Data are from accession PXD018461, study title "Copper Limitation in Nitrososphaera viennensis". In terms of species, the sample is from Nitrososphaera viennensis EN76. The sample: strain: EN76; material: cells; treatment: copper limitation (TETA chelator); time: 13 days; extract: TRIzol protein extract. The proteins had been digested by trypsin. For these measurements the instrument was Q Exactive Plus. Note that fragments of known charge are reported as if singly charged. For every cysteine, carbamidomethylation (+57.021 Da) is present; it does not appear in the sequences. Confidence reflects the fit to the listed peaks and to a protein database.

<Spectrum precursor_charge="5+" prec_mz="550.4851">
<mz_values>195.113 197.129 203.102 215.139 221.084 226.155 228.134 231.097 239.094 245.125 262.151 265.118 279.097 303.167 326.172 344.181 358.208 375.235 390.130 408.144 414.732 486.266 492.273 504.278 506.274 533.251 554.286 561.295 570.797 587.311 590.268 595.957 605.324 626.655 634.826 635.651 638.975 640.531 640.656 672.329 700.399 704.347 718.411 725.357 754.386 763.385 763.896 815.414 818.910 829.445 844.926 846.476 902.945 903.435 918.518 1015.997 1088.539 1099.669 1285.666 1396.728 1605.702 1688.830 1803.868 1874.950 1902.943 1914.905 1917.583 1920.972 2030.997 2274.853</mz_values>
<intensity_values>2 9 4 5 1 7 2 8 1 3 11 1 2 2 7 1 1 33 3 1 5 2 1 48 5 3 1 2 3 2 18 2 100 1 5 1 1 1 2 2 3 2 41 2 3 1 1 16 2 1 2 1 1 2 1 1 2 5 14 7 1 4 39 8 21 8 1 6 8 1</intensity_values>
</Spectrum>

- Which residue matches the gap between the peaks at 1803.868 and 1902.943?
  Subtraction gives 99.075, which matches the residue mass of valine (V) (99.068).

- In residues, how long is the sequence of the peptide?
  24 residues.

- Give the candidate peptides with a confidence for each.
  RDNFGPKPVEAGKEYDVQITEISR, probability 99%

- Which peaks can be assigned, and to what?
  197.129 is int(PV), 203.102 is int(TE-CO), 215.139 is int(IT), 226.155 is int(PK), 228.134 is int(VQ), 231.097 is int(TE), 245.125 is y2-NH3, 262.151 is y2, 279.097 is int(YD), 303.167 is y5++, 326.172 is int(PVE), 344.181 is int(ITE), 358.208 is y3-NH3, 375.235 is y3, 390.130 is int(EYD-H2O), 408.144 is int(EYD), 414.732 is y7-H2O++, 486.266 is y4-H2O, 504.278 is y4, 506.274 is b9++, 533.251 is b4, 570.797 is b10++, 587.311 is y5-H2O, 590.268 is b5, 605.324 is y5, 634.826 is b12++, 700.399 is y6-H2O, 718.411 is y6, 754.386 is b14-H2O++, 763.385 is b14++, 815.414 is b7, 829.445 is y7-NH3, 844.926 is b15++, 846.476 is y7, 1015.997 is b18++, 1396.728 is b13, 1688.830 is b15, 1803.868 is b16, 1874.950 is a17, 1902.943 is b17, 2030.997 is b18

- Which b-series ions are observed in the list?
  b4, b5, b7, b9, b10, b12, b13, b14, b15, b16, b17 and b18.

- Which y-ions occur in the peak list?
  y2, y3, y4, y5, y6 and y7.

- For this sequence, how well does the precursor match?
  m/z calculated: 550.4848. Resulting error: +0.5 ppm.